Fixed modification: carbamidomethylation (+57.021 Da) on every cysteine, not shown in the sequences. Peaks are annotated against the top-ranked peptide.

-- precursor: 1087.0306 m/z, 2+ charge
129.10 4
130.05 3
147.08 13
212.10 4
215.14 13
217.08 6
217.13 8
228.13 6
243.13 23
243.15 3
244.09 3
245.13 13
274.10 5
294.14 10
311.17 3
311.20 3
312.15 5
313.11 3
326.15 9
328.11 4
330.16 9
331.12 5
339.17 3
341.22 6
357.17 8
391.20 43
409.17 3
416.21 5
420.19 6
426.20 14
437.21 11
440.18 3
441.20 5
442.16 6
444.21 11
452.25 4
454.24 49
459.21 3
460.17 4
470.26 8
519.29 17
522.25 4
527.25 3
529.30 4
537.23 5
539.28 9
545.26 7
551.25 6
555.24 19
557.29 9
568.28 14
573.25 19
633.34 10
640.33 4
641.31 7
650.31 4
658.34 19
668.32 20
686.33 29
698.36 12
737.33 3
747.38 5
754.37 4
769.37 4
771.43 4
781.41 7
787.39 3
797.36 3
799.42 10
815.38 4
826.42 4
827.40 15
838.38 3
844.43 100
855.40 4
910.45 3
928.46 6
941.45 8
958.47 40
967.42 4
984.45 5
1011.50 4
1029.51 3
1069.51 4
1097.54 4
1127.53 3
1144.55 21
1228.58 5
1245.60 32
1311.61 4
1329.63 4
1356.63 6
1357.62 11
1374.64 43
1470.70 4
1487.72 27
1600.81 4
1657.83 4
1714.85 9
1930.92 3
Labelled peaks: y_1 at 147.08; y_2 at 294.14; y_3 at 391.20; y_4 at 519.29; y_5 at 633.34; y_6 at 747.38; y_7 at 844.43; y_8 at 958.47; y_9 at 1144.55; y_10 at 1245.60; y_11 at 1374.64; y_12 at 1487.72; y_13 at 1600.81; y_14 at 1657.83; y_15 at 1714.85; y_17 at 1930.92; b_2 at 243.13; b_3 at 330.16; b_4 at 459.21; b_6 at 573.25; b_7 at 686.33; b_8 at 799.42; b_9 at 928.46; b_10 at 1029.51; b_12 at 1329.63; y_1-NH3 at 130.05; y_7-NH3 at 827.40; y_8-NH3 at 941.45; y_9-NH3 at 1127.53; y_10-NH3 at 1228.58; y_11-H2O at 1356.63; y_11-NH3 at 1357.62; y_12-NH3 at 1470.70; b_3-H2O at 312.15; b_4-H2O at 441.20; b_6-H2O at 555.24; b_7-H2O at 668.32; b_8-H2O at 781.41; b_9-H2O at 910.45; b_10-H2O at 1011.50; b_12-H2O at 1311.61; a_2 at 215.14; a_6 at 545.26; a_7 at 658.34; a_8 at 771.43; internal NP at 212.10; internal ES at 217.08; internal PF-CO at 217.13; internal GGL at 228.13; internal NK at 243.15; internal EGG at 244.09; internal PF at 245.13; internal SEG at 274.10; internal NPN at 326.15; internal SEGG at 331.12; internal GGLI at 341.22; internal EGGL at 357.17; internal NPNN at 440.18; internal PNNK at 454.24; internal PNNKPF at 698.36
Hits:
* IESEGGLIETWNPNNKPFQ, 99%
Modifications: none; Molecular formula: C97H145N25O32; Error: -1.0 ppm; Intensity explained: 79%; Protein match: Glycinin G1 (GY1, P04776); Position in protein: 45-63; Species: Glycine max; Observed mass: 2172.047 Da

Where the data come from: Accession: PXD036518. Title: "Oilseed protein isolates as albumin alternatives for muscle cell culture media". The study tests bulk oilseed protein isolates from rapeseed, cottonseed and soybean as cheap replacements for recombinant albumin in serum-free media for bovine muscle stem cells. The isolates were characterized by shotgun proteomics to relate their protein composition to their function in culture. Protein cleavage by trypsin. Mass spectrometer Orbitrap Exploris 480, fragmentation HCD.